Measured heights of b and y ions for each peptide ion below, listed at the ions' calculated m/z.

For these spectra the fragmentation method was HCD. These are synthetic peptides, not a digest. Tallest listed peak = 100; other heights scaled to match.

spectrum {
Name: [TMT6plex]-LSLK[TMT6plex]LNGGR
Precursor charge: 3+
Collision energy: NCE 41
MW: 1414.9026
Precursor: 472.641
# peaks
(175.119 88.0) "y1"
(232.140 8.0) "y2"
(289.162 24.0) "y3"
(343.254 75.0) "b1"
(403.205 29.0) "y4"
(430.286 56.0) "b2"
(437.277 7.0) "y6^2+"
(450.818 100.0) "b4^2+"
(493.819 9.0) "y7^2+"
(507.360 23.0) "b5^2+"
(516.289 27.0) "y5"
(537.335 49.0) "y8^2+"
(543.370 27.0) "b3"
(564.381 31.0) "b6^2+"
(592.892 9.0) "b7^2+"
(621.403 35.0) "b8^2+"
(873.547 8.0) "y6"
(986.631 4.0) "y7"
(1073.663 12.0) "y8"
}

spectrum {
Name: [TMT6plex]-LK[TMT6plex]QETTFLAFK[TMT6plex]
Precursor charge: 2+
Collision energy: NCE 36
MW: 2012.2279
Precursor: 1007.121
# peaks
(343.254 26.0) "b1"
(376.276 96.0) "y1"
(523.344 100.0) "y2"
(580.358 19.0) "b6^2+"
(594.381 83.0) "y3"
(653.892 26.0) "b7^2+"
(700.512 66.0) "b2"
(710.434 44.0) "b8^2+"
(745.953 50.0) "b9^2+"
(828.571 26.0) "b3"
(835.998 65.0) "y10^2+"
(957.613 26.0) "b4"
(1058.661 24.0) "b5"
(1159.709 23.0) "b6"
(1306.777 72.0) "b7"
(1313.730 20.0) "y9"
(1419.861 64.0) "b8"
(1490.898 76.0) "b9"
}

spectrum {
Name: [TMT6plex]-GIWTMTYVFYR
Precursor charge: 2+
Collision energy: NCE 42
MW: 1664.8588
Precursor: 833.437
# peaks
(175.119 66.0) "y1"
(287.192 100.0) "b1"
(338.182 13.0) "y2"
(400.276 54.0) "b2"
(485.251 14.0) "y3"
(584.319 10.0) "y4"
(586.355 43.0) "b3"
(687.403 50.0) "b4"
(747.382 9.0) "y5"
(818.443 28.0) "b5"
(848.430 10.0) "y6"
(919.491 36.0) "b6"
(979.471 9.0) "y7"
(1080.518 9.0) "y8"
(1082.554 14.0) "b7"
(1266.598 11.0) "y9"
}

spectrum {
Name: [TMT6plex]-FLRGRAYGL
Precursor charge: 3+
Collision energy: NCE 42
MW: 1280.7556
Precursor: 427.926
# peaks
(132.102 87.3) "y1"
(189.123 36.6) "y2"
(323.716 29.6) "b3^2+"
(352.226 11.3) "b4^2+"
(377.239 100.0) "b1"
(396.727 15.5) "y7^2+"
(430.277 5.6) "b5^2+"
(453.269 7.0) "y8^2+"
(490.323 32.4) "b2"
(547.327 4.2) "b7^2+"
(579.325 4.2) "y5"
(636.346 23.9) "y6"
(703.445 15.5) "b4"
}

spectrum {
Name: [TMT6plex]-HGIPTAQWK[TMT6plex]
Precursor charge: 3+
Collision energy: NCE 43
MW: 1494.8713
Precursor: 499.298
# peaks
(184.118 7.0) "b1^2+"
(212.629 3.0) "b2^2+"
(269.171 2.0) "b3^2+"
(367.229 24.0) "b1"
(376.276 81.0) "y1"
(424.251 96.0) "b2"
(537.335 100.0) "b3"
(562.355 56.0) "y2"
(690.414 10.0) "y3"
(735.435 4.0) "b5"
(761.451 7.0) "y4"
(806.472 2.0) "b6"
(862.498 3.0) "y5"
}

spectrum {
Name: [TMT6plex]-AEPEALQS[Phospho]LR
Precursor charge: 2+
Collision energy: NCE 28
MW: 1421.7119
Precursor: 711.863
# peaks
(175.119 58.0) "y1"
(288.203 86.0) "y2"
(301.207 30.0) "b1"
(430.250 100.0) "b2"
(455.201 4.0) "y3"
(656.345 40.0) "b4"
(727.382 28.0) "b5"
(767.381 5.0) "y6"
(840.466 34.0) "b6"
(968.525 19.0) "b7"
(993.477 11.0) "y8"
}

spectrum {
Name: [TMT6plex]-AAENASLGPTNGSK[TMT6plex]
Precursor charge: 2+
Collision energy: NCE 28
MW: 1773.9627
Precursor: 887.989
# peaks
(301.207 22.6) "b1"
(372.244 20.8) "b2"
(376.276 18.9) "y1"
(463.308 9.4) "y2"
(501.287 32.1) "b3"
(520.329 17.0) "y3"
(615.330 22.6) "b4"
(634.372 11.3) "y4"
(686.367 32.1) "b5"
(737.889 1.9) "y13^2+"
(773.399 39.6) "b6"
(832.473 37.7) "y6"
(886.483 60.4) "b7"
(889.494 100.0) "y7"
(943.505 35.8) "b8"
(1002.578 26.4) "y8"
(1089.610 26.4) "y9"
(1141.605 5.7) "b10"
(1160.647 13.2) "y10"
(1255.648 7.6) "b11"
(1274.690 17.0) "y11"
(1312.669 1.9) "b12"
(1399.702 7.6) "b13"
(1403.733 7.6) "y12"
(1474.770 9.4) "y13"
}

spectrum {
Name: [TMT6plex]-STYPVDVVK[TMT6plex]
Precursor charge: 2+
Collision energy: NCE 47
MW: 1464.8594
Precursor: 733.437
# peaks
(317.202 100.0) "b1"
(376.276 69.0) "y1"
(418.250 91.0) "b2"
(475.344 27.0) "y2"
(574.413 16.0) "y3"
(581.313 33.0) "b3"
(678.366 2.0) "b4"
(689.440 7.0) "y4"
(777.434 2.0) "b5"
(788.508 2.0) "y5"
(885.561 4.0) "y6"
(892.461 12.0) "b6"
}

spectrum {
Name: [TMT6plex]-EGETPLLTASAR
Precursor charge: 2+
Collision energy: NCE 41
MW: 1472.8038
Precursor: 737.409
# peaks
(175.119 100.0) "y1"
(246.156 15.0) "y2"
(333.188 11.0) "y3"
(359.213 48.0) "b1"
(366.224 1.0) "y7^2+"
(404.225 17.0) "y4"
(416.234 21.0) "b2"
(505.273 13.0) "y5"
(545.277 68.0) "b3"
(646.325 88.0) "b4"
(731.441 3.0) "y7"
(743.377 5.0) "b5"
(828.494 45.0) "y8"
(856.461 51.0) "b6"
(929.541 12.0) "y9"
(969.545 9.0) "b7"
(1058.584 1.0) "y10"
(1070.593 2.0) "b8"
(1115.605 12.0) "y11"
(1141.630 2.0) "b9"
(1228.662 3.0) "b10"
}